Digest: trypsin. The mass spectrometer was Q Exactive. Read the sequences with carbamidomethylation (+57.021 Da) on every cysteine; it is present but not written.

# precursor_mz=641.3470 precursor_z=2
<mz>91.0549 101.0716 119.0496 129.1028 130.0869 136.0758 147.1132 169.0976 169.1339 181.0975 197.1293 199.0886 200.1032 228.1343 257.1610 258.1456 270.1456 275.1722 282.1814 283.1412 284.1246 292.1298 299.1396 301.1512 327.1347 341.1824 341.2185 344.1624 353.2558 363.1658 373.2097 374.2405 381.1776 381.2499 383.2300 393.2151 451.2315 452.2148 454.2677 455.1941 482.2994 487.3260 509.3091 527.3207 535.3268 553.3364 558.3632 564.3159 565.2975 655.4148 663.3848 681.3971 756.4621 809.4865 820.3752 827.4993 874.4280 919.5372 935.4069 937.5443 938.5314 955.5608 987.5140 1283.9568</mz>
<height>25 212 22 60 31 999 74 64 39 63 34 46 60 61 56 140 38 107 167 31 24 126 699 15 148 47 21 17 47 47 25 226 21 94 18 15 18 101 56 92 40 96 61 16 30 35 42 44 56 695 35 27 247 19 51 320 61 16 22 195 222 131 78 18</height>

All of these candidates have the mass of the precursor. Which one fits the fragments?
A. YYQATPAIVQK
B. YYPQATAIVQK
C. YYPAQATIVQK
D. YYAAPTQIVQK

It's A: YYQATPAIVQK.

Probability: 99%
Ions assigned: y1 147.11; y2 275.17; y3 374.24; y4 487.33; y5 558.36; y6 655.41; y7 756.46; y8 827.50; y9 955.56; b2 327.13; b3 455.19; y1-18 129.10; y1-17 130.09; y2-18 257.16; y2-17 258.15; y8-18 809.49; y9-18 937.54; y9-17 938.53; a2 299.14; internal-PA 169.10; internal-QA 200.10; internal-VQ 228.13; internal-ATP 270.15; internal-PAI 282.18; internal-QAT-18 283.14; internal-YQ 292.13; internal-QAT 301.15; internal-ATPA 341.18; internal-IVQ 341.22; internal-YQA 363.17; internal-PAIV 381.25; internal-TPAI 383.23; internal-PAIVQ 509.31; Imm-Q 101.07; Imm-Y 136.08